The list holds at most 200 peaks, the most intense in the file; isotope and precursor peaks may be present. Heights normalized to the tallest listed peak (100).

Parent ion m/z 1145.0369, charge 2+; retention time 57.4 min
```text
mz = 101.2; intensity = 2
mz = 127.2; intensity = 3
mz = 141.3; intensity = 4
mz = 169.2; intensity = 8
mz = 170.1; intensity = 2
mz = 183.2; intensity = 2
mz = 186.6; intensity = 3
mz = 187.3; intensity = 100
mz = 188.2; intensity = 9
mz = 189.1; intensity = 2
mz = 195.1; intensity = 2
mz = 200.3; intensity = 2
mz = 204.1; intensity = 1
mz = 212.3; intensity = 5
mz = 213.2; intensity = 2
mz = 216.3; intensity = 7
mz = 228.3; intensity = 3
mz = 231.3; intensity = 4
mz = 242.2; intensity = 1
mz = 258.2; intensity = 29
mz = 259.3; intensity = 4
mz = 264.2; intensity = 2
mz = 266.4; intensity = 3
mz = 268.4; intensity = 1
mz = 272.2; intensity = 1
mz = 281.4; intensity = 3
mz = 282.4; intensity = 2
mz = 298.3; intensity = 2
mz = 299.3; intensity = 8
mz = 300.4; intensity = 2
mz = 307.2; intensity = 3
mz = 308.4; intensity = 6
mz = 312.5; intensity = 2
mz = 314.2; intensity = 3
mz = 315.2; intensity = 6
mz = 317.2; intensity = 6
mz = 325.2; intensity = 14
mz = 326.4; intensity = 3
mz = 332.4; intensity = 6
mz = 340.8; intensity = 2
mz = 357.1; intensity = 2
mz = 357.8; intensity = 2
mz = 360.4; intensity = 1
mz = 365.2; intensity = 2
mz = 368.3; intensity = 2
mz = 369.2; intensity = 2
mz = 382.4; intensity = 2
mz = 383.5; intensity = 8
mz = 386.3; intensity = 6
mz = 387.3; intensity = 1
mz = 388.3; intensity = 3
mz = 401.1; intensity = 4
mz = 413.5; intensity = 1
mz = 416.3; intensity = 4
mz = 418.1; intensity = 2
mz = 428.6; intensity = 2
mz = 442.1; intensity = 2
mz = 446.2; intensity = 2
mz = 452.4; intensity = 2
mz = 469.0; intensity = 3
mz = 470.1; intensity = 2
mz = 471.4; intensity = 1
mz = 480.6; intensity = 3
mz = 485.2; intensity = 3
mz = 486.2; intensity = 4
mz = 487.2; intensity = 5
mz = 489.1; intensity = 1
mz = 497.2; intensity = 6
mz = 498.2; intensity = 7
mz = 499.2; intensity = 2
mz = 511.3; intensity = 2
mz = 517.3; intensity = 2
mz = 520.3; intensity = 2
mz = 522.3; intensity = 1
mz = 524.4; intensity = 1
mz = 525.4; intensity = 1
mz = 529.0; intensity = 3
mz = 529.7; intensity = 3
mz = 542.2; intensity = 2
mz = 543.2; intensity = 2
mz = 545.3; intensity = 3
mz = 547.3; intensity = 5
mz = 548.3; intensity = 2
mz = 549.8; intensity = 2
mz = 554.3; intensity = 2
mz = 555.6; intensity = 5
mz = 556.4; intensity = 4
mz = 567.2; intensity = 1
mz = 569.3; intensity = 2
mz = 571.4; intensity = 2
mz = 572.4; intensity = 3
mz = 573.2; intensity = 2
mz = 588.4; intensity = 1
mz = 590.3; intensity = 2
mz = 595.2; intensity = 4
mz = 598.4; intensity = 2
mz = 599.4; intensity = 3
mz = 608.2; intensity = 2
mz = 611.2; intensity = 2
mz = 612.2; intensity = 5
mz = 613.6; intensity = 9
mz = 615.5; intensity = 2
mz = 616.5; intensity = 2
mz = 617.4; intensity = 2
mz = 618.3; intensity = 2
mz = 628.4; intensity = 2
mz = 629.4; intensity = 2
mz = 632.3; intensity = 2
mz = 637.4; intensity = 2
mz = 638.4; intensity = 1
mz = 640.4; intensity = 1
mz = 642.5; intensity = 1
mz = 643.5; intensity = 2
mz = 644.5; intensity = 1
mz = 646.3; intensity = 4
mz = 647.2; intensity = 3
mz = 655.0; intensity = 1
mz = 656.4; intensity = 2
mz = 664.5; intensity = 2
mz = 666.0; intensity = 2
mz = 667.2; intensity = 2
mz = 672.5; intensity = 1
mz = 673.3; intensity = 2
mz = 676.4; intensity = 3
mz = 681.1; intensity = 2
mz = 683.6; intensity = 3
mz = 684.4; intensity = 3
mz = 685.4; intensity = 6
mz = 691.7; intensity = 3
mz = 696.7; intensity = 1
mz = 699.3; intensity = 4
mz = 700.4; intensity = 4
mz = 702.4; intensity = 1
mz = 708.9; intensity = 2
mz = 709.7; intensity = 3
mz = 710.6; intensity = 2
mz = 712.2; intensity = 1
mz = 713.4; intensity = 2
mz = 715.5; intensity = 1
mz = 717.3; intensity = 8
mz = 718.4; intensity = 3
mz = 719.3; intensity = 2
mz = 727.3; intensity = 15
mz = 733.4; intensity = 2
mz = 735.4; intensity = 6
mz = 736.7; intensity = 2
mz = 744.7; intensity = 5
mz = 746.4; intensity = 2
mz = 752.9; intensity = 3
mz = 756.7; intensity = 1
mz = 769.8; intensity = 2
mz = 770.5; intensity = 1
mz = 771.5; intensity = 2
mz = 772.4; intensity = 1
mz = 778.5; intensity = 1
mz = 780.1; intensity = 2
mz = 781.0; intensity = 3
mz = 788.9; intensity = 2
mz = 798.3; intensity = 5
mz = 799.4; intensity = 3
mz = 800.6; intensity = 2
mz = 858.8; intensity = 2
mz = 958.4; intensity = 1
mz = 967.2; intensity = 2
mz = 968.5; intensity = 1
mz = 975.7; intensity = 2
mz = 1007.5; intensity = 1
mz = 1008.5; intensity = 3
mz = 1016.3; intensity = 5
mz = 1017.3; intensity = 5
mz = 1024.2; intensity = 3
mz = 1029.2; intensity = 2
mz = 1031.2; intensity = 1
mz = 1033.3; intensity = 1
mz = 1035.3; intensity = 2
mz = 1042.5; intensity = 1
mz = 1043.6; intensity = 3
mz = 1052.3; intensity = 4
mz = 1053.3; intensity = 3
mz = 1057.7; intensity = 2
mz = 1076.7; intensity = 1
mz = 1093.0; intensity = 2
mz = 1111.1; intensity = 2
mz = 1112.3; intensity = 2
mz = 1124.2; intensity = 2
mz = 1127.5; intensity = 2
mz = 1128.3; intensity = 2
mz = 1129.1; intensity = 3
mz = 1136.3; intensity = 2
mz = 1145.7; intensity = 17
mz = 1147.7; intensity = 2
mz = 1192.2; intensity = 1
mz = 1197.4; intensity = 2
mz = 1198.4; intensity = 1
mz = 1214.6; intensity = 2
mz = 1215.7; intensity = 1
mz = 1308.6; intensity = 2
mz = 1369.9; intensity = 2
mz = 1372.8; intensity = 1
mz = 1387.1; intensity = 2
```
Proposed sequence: NPLGDDDASATASK[Carbamyl]TETSQVAPA, 0.85
PTMs: carbamylation on K14
Elemental formula: C92H149N27O41
Error: +8.2 ppm
Backbone bonds with an ion: 10 of 22
Source protein: Rhodopsin (Rho, P15409)
Position in protein: 326-348
Observed mass: 2288.059 Da
Matched peaks: 187.3 y(2)+; 195.1 b(2)-NH3+; 258.2 y(3)+; 307.2 b(3)-H2O+; 325.2 b(3)+; 365.2 b(4)-NH3+; 485.2 y(5)+; 497.2 b(5)+; 554.3 y(6)-H2O+; 572.4 y(6)+; 595.2 b(6)-NH3+; 612.2 b(6)+; 673.3 y(7)+; 699.3 a(7)+; 727.3 b(7)+; 798.3 b(8)+; 799.4 b(8)+ iso1; 1197.4 b(13)-H2O+; 1198.4 b(13)-H2O+ iso1; 1214.6 y(12)-H2O+; 1215.7 y(12)-H2O+ iso1

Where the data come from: The biological material was derived from Mus musculus. Sample details: material: retina; genotype: RhoP23H/WT heterozygous; health: retinitis pigmentosa model (autosomal dominant). The peptides come from proteins digested with trypsin. Recorded with HCD fragmentation (instrument: Orbitrap Fusion Lumos). Fragment tolerance: 0.5 m/z.